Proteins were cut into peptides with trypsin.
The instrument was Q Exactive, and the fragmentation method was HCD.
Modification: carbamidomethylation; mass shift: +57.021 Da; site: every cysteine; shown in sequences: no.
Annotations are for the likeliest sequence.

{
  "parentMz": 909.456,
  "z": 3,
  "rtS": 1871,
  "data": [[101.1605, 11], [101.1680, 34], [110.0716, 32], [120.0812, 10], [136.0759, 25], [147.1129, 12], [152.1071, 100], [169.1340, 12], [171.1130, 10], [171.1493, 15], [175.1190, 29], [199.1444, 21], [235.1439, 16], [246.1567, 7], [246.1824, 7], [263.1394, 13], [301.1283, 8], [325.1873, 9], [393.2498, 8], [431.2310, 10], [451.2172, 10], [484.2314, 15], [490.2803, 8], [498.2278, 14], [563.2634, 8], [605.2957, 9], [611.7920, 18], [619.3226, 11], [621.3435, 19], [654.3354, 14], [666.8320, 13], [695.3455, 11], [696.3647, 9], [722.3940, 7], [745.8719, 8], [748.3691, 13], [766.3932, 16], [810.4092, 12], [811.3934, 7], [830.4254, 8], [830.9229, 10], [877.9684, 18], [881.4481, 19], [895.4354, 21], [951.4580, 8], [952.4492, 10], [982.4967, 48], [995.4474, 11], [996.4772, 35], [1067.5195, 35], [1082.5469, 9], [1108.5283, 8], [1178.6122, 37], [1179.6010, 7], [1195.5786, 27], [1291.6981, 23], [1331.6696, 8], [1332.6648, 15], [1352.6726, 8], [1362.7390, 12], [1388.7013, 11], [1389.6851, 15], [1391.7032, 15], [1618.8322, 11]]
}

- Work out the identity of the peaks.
  - 175.1190: y(1)+ +R
- 246.1567: y(2)+ +A
- 490.2803: y(4)+ +MI
- 619.3226: y(5)+ +E
- 748.3691: y(6)+ +E
- 895.4354: y(7)+ +F
- 996.4772: y(8)+ +T
- 1067.5195: y(9)+ +A
- 1195.5786: y(10)+ +Q
- 1391.7032: y(11)+ +K(+68.03)
- 1618.8322: y(14)+ +GGI
- 1082.5469: y(19)++
- 263.1394: b(2)+ +VY
- 563.2634: b(4)+ +YH
- 995.4474: b(8)+
- 498.2278: b(8)++
- 1108.5283: b(9)+ +I
- 611.7920: b(11)++ +GG
- 766.3932: b(13)++ +IK(+68.03)
- 830.4254: b(14)++ +Q
- 235.1439: a(2)+
- 110.0716: H immonium
- 120.0812: F immonium
- 136.0759: Y immonium
- 830.9229: b(14)++ isotope

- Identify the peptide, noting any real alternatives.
  #1 VYYHHTGHIGGIK(+68.03)QATFEEMIAR, 99%

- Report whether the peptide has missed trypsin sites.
  Missed sites: 0.

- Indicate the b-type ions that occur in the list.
  b2, b4, b8, b9, b11, b13 and b14.

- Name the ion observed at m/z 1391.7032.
  The ion at m/z 1391.7032 is y(11)+, corresponding to the last 11 residues (KQATFEEMIAR), charge 1+.